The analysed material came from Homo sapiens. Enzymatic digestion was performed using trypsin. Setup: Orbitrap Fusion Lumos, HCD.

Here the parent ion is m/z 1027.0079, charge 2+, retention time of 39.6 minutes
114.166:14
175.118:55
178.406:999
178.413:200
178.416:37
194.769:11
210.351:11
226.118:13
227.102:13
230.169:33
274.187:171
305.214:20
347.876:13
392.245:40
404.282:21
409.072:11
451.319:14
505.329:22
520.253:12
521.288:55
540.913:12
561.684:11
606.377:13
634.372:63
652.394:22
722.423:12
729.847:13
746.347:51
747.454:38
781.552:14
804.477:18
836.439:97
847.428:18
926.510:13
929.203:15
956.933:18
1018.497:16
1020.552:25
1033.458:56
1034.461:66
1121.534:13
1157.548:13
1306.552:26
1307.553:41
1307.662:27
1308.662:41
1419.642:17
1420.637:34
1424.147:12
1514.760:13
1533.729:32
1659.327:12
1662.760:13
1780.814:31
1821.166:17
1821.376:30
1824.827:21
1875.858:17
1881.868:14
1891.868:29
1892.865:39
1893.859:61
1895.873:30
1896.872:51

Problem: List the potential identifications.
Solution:
- (tmtpro)-SELLGTDSAEPEMDVR (prob. 0.99)

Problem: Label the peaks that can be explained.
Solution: 175.118: y1 +R | 274.187: y2 +V | 520.253: y4 +MD | 746.347: y6 +PE | 1033.458: y9 +SAE | 1306.552: y12 +GTD | 1419.642: y13 +L | 392.245: b1 +(tmtpro)-S | 521.288: b2 +E | 634.372: b3 +L | 747.454: b4 +L | 804.477: b5 +G | 1020.552: b7 +TD | 1307.662: b10 +SAE | 606.377: a3 | 1018.497: prec-NH3 2+ | 305.214: tag ion | 1034.461: y9 isotope | 1307.553: y12 isotope | 1308.662: b10 isotope